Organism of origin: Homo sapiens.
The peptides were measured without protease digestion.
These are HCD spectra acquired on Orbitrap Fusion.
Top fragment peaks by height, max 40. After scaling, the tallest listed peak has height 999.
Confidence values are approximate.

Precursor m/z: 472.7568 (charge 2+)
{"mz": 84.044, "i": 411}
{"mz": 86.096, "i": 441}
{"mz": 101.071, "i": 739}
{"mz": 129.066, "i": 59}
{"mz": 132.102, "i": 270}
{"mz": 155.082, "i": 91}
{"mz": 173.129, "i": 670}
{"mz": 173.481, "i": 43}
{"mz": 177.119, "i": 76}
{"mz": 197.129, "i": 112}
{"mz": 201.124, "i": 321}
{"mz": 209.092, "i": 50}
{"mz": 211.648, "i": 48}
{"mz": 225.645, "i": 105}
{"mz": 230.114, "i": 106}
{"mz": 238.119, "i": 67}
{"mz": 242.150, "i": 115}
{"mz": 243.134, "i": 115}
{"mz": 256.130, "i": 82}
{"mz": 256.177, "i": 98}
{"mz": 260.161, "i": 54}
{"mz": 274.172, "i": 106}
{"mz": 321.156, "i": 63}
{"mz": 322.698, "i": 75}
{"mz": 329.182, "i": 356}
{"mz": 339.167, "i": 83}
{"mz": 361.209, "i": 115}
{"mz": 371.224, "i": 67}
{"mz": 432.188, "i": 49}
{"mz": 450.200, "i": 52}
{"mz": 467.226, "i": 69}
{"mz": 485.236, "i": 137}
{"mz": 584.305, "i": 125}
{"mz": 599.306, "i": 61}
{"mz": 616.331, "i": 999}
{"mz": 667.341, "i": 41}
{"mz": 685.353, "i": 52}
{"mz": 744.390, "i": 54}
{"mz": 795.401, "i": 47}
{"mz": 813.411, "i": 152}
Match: SLQPGTTQI [99%]
Mods: none
Calculated monoisotopic mass: 943.4975 Da
Precursor mass error: +1.7 ppm
Intensity explained: 83%
Backbone bonds with an ion: 5 of 8
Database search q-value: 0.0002
Protein's organism: Homo sapiens
Precursor neutral mass: 943.499 Da
Stretches of unproven order: S1-L2, P4-T6
Peak annotations:
imm Q-17	84.044
imm L/I	86.096
imm Q	101.071
y1	132.102
internal PG	155.082
a2	173.129
b2	201.124
internal TQ	230.114
internal PGT-18	238.119
y2-18	242.150
y2-17	243.134
internal PGT	256.130
y2	260.161
b3	329.182
y3	361.209
internal PGTTQ	485.236
b6	584.305
y6-17	599.306
y6	616.331
b7-18	667.341
b7	685.353
y7	744.390
b8-18	795.401
b8	813.411